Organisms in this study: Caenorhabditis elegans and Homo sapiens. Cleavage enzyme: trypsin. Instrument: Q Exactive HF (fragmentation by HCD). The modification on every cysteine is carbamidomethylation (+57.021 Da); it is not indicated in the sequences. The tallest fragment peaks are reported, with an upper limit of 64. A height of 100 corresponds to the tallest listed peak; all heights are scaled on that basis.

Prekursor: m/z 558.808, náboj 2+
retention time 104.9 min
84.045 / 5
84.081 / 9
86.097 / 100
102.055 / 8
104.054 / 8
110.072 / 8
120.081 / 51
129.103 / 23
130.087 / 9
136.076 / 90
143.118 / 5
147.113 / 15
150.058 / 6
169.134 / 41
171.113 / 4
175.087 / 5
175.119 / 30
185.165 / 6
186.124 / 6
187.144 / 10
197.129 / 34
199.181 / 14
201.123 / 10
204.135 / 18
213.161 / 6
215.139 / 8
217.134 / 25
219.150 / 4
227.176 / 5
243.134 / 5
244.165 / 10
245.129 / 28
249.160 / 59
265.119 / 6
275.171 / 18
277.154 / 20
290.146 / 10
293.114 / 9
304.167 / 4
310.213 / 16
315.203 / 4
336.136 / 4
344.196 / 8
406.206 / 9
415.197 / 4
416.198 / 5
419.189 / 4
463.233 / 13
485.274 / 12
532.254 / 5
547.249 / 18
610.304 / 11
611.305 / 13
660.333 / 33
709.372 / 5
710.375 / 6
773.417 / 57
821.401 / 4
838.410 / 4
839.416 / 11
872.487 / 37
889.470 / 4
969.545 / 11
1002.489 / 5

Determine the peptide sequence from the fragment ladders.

The neutral mass calculated from the precursor m/z 558.808 and charge 2+ is 1115.601 Da.

We read the y series from the C-terminus, starting from water plus a proton (19.018):
y1 175.119: +156.101 = R
y2 290.146: +115.027 = D
y3 419.189: +129.043 = E
y4 547.249: +128.060 = Q
y5 660.333: +113.084 = L/I
y6 773.417: +113.084 = L/I
y7 872.487: +99.070 = V
y8 969.545: +97.058 = P
How far from the last y ion to MH+? 147.06 = F

b ions in order from the N-terminus, measured from a proton (1.007):
b2 245.129: +244.122 = a mass that would fit F + P, or L/I + M
b3 344.196: +99.067 = V

The match is FPVLLQEDR (calculated mass 1115.598 Da). Note that the steps do not separate L from I.

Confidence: almost certain, 99%
Peaks accounted for:
84.045	E-H2O immonium
86.097	L/I immonium
102.055	E immonium
120.081	F immonium
169.134	internal PV-CO
175.119	y1+
185.165	internal VL-CO
197.129	internal PV
199.181	internal LL-CO
213.161	internal VL
217.134	a2+
227.176	internal LL
245.129	b2+
265.119	y4-H2O++
290.146	y2+
310.213	internal PVL
344.196	b3+
419.189	y3+
485.274	y8++
547.249	y4+
660.333	y5+
773.417	y6+
872.487	y7+
969.545	y8+
Apparently also in the isolation window: LYEVFGMAGK (2+, m/z 557.78): y1+ 147.113, y2+ 204.135, y3+ 275.171, b2+ 277.154, y5+ 463.233, y6+ 610.304, y7+ 709.372, y8+ 838.410